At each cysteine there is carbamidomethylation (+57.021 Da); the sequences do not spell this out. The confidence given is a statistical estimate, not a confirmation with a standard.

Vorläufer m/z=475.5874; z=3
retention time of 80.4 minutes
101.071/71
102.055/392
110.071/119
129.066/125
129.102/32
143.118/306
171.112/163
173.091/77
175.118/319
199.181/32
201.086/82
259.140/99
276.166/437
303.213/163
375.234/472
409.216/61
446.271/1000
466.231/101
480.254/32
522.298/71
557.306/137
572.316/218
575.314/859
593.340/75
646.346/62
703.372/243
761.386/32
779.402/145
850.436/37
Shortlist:
1. LGHTLAEGAEAVTR (almost certain)
Modifications: none
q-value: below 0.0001
Measured neutral mass: 1423.740 Da
Peak labels: 101.071 (internal GA-CO) | 102.055 (imm(E)) | 110.071 (imm(H)) | 129.066 (internal GA) | 143.118 (a2) | 171.112 (b2) | 173.091 (internal AE-CO) | 175.118 (y1) | 201.086 (internal AE) | 259.140 (y2-NH3) | 276.166 (y2) | 375.234 (y3) | 409.216 (b4) | 446.271 (y4) | 522.298 (b5) | 557.306 (y5-H2O) | 575.314 (y5) | 593.340 (b6) | 646.346 (y6) | 703.372 (y7) | 761.386 (b8-H2O) | 779.402 (b8) | 850.436 (b9)

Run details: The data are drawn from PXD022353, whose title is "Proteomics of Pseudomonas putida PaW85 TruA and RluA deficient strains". The sample was sourced from Pseudomonas putida KT2440. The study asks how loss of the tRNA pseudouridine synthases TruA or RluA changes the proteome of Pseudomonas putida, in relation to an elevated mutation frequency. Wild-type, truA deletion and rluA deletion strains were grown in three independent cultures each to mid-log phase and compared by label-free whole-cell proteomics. Protease: trypsin. Acquisition instrument: LTQ Orbitrap XL.